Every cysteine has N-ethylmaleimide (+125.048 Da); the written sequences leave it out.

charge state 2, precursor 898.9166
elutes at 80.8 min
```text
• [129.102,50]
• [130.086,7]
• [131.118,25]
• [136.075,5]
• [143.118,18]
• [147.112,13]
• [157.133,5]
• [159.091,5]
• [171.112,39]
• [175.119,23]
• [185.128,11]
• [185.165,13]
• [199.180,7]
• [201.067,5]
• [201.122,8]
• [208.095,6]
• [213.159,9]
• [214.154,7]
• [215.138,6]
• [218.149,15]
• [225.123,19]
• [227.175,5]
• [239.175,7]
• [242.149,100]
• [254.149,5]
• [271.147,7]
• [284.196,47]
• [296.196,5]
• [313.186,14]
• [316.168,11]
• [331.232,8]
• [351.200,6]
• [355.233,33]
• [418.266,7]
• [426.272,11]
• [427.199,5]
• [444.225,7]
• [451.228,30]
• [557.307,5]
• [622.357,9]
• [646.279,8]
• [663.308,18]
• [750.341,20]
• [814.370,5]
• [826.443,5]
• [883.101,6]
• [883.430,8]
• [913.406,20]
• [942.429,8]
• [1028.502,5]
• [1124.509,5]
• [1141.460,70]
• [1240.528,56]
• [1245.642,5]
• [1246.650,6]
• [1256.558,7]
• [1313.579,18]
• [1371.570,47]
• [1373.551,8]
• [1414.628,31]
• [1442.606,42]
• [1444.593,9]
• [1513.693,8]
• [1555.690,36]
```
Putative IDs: {"LQLAMVCYSPDFER": "90%"}
Monoisotopic mass: 1795.8273 Da | Bond coverage: 10 of 13 | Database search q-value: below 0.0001 | Precursor neutral mass: 1795.819 Da
Fragment annotation: y1 = 175.119 | y3 = 451.228 | y5 = 663.308 | y6 = 750.341 | y7 = 913.406 | y8 = 1141.460 | y9 = 1240.528 | y10 = 1371.570 | y11 = 1442.606 | y12 = 1555.690 | b2 = 242.149 | b3 = 355.233 | b4 = 426.272 | b5 = 557.307 | y5-NH3 = 646.279 | b2-NH3 = 225.123 | a2 = 214.154 | int(LA-CO) = 157.133 | int(LA) = 185.128 | int(QLA) = 313.186 | int(LAM) = 316.168 | int(QLAM) = 444.225 | Imm-Y = 136.075

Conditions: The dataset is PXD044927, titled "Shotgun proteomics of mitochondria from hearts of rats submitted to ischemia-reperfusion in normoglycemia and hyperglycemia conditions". In terms of species, the sample is from Rattus norvegicus. Recorded for this sample: material: cardiac mitochondria; treatment: ex vivo ischemia-reperfusion; medium: hyperglycemic Krebs-Henseleit buffer. Proteolytic enzyme: trypsin. Source instrument: Q Exactive HF.